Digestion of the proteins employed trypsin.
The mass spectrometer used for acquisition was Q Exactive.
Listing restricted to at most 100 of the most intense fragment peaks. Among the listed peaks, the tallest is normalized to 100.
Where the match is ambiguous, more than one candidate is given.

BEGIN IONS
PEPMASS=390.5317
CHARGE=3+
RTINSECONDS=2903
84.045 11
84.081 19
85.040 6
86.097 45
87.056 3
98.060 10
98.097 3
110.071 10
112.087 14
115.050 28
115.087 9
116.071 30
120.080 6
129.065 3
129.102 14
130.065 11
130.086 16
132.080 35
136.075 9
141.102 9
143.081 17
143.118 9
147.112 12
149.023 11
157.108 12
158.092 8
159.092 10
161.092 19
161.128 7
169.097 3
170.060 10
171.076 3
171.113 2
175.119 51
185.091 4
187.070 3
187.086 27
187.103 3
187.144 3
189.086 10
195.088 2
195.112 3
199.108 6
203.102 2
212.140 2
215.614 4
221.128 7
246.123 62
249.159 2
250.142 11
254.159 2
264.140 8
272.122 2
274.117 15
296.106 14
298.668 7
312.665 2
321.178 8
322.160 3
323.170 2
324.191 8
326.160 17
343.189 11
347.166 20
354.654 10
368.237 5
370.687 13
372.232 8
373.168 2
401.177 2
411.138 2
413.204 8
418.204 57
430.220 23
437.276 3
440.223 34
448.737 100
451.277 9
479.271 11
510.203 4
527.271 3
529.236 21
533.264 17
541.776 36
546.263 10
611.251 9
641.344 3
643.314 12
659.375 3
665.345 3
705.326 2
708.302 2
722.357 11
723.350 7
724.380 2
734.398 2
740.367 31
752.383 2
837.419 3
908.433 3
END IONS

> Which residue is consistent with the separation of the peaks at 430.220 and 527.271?
A gap of 97.051 fits proline (P), residue mass 97.053.

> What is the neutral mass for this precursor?
Applying (m/z − 1.00728) × 3 yields 1168.573 Da.

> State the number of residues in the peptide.
10 residues.

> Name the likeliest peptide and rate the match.
SWRPPQAGDR, very strong, 99%

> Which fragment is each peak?
84.045 = imm Q-NH3 | 112.087 = imm R-NH3 | 129.065 = int. AG | 157.108 = y1-H2O | 158.092 = y1-NH3 | 159.092 = imm W | 175.119 = y1 | 195.112 = int. PP | 215.614 = b3++ | 246.123 = a2 | 254.159 = int. RP | 264.140 = b4++ | 274.117 = b2 | 312.665 = b5++ | 322.160 = y6++ | 323.170 = int. PPQ | 343.189 = int. WR | 347.166 = y3 | 370.687 = y7++ | 401.177 = y4-NH3 | 418.204 = y4 | 430.220 = b3 | 440.223 = y8-NH3++ | 448.737 = y8++ | 479.271 = int. RPPQ | 527.271 = b4 | 529.236 = y5-NH3 | 533.264 = y9-NH3++ | 541.776 = y9++ | 546.263 = y5 | 643.314 = y6 | 722.357 = y7-H2O | 740.367 = y7 | 752.383 = b6
Probably co-isolated: APTVDC[Methylthio]K (2+), giving 147.112 = y1 | 169.097 = b2 | 296.106 = y2 | 411.138 = y3 | 510.203 = y4 | 611.251 = y5 | 708.302 = y6